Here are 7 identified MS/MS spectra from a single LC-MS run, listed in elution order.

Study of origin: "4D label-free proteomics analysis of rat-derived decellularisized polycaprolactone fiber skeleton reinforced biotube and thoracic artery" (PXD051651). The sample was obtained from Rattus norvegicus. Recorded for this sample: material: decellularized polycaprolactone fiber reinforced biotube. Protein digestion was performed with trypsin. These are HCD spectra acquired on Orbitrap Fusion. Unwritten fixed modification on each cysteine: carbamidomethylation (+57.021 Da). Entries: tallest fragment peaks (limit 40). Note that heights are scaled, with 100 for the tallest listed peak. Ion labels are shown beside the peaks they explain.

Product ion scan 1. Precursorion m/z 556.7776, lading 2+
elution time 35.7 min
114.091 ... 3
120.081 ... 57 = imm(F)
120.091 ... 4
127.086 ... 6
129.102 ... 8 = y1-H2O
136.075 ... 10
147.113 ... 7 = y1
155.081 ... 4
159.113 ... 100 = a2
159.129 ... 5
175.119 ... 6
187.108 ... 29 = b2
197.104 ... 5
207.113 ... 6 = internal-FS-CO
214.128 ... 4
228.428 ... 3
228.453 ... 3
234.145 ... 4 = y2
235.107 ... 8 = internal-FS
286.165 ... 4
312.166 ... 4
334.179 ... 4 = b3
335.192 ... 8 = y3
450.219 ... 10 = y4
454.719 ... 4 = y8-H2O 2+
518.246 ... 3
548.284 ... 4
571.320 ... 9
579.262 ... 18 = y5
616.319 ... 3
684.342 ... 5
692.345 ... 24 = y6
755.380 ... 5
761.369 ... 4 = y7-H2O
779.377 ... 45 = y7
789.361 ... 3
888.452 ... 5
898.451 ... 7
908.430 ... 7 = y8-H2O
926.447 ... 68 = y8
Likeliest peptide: SVFSIEDTSK - 0.99
Share of listed intensity explained: 79% | Order not shown by the fragments: S1-V2

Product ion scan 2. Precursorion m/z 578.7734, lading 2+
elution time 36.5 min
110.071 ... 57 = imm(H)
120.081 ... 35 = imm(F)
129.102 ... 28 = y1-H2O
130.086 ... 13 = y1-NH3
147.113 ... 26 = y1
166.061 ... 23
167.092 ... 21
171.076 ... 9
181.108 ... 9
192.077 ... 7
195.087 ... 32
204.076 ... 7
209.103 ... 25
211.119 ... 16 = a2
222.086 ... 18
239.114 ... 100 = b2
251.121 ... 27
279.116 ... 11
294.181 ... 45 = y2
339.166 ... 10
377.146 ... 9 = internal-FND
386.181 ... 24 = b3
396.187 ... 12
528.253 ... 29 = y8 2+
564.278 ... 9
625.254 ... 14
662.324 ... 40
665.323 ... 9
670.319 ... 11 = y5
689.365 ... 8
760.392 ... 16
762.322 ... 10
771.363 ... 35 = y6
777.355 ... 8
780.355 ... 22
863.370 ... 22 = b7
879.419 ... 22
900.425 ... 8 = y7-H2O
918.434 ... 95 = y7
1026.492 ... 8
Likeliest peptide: THFTFNDFK - 0.99
Share of listed intensity explained: 59% | Order not shown by the fragments: F5-D7

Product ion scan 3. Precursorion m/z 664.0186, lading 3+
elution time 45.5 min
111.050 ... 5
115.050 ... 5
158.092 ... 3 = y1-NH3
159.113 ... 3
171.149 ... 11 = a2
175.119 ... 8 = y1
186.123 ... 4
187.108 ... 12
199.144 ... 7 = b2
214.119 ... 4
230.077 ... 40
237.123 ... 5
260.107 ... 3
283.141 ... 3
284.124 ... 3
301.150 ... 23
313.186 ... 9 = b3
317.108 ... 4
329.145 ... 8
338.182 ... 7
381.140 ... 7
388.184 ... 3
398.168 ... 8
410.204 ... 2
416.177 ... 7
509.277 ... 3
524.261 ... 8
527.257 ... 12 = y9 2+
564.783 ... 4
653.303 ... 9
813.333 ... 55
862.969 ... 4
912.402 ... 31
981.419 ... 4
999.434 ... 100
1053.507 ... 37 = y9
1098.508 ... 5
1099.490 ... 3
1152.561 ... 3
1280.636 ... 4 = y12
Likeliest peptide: VVNVANLGAVPSSQDNIHR - 0.90
Share of listed intensity explained: 19% | Protein: AP-3 complex subunit beta (Ap3b1, A0ABK0LIE5) | Order not shown by the fragments: V4-L7, G8-V10, P11-H18
Probable co-eluting peptide: GGDVSVCEWYR/2 at m/z 664.29, with b2 115.050, b3 230.077, b4 329.145, y2 338.182, b5 416.177, y3 524.261, y4 653.303, y5 813.333, y6 912.402, y7 999.434, y8 1098.508

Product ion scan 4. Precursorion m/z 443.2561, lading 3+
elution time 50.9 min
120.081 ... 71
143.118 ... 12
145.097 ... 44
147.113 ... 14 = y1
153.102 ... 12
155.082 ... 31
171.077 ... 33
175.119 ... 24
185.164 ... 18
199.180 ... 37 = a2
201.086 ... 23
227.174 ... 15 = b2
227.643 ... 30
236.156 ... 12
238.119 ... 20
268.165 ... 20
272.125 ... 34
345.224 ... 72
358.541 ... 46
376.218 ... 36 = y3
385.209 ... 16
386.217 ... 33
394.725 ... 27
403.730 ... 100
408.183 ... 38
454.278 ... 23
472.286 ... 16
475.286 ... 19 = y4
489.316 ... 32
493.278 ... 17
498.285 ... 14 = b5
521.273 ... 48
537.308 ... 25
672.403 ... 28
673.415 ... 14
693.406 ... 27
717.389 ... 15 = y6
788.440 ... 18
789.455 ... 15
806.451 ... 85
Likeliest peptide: LLAEALNQVTQK - 0.90
Share of listed intensity explained: 12% | Protein: Protein kinase C delta type (Prkcd, P09215) | Order not shown by the fragments: A3-A5, N7-Q8, T10-Q11

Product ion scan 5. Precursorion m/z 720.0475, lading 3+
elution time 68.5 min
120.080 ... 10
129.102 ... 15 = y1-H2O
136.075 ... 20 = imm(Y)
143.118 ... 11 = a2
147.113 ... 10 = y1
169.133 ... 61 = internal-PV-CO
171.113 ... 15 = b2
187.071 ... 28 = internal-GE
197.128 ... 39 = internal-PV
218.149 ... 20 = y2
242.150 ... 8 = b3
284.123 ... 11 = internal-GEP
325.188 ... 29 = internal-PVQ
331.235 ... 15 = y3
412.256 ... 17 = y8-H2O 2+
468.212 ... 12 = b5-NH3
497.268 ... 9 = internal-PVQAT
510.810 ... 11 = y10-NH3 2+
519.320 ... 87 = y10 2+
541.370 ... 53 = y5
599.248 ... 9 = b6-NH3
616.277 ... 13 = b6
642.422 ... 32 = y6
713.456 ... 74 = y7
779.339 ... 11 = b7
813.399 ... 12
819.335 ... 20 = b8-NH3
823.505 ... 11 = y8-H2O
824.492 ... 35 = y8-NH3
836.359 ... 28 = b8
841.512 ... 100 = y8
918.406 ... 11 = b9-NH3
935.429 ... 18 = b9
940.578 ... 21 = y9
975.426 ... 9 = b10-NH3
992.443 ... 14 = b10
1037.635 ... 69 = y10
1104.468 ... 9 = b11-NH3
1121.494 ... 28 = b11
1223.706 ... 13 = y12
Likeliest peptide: VAAENMYGVGEPVQATPIIAK - 0.99
Share of listed intensity explained: 98% | Order not shown by the fragments: V1-A2, E4-M6, P17-I18

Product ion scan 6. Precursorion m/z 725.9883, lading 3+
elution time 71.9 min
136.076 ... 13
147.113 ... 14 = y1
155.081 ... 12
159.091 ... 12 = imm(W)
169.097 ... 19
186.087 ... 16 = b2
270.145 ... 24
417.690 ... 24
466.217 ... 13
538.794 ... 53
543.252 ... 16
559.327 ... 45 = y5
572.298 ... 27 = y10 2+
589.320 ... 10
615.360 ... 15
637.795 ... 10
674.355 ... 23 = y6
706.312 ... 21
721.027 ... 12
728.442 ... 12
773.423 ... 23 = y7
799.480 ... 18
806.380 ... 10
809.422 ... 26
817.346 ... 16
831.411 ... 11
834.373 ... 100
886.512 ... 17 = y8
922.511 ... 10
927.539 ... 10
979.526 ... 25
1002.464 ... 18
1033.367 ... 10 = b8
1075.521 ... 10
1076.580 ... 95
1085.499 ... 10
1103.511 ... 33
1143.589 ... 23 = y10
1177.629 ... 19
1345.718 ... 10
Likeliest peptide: GQWECDQEPCLVDPAMIK - 0.90
Share of listed intensity explained: 24% | Protein: Tubulointerstitial nephritis antigen-like (Tinagl1, Q9EQT5) | Order not shown by the fragments: G1-Q2, W3-E8, P9-C10, P14-I17

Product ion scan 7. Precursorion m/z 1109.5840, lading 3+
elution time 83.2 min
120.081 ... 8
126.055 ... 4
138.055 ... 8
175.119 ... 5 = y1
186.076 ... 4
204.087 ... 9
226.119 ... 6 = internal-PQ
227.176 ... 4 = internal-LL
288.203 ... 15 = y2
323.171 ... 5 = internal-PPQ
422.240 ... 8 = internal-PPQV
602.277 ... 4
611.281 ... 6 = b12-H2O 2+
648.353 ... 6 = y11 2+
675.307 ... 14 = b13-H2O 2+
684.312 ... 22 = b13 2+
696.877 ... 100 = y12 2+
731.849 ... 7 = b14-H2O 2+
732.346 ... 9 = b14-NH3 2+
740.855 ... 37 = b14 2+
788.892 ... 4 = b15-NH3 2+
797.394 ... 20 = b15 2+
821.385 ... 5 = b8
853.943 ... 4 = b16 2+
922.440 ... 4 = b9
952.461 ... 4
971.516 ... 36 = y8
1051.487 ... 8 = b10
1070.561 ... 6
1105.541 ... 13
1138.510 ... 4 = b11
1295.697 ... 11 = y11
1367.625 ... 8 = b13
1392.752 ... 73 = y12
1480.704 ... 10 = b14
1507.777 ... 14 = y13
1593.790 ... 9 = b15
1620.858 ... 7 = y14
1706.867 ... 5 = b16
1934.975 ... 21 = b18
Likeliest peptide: AANLHGEQTESTQLLILDPPQVPTQLEDIR - 0.90
Share of listed intensity explained: 89% | Protein: ADAMTS-like protein 1 (Adamtsl1, F1LWA1) | Order not shown by the fragments: A1-Q8, T12-Q13, P20-V22, P23-D28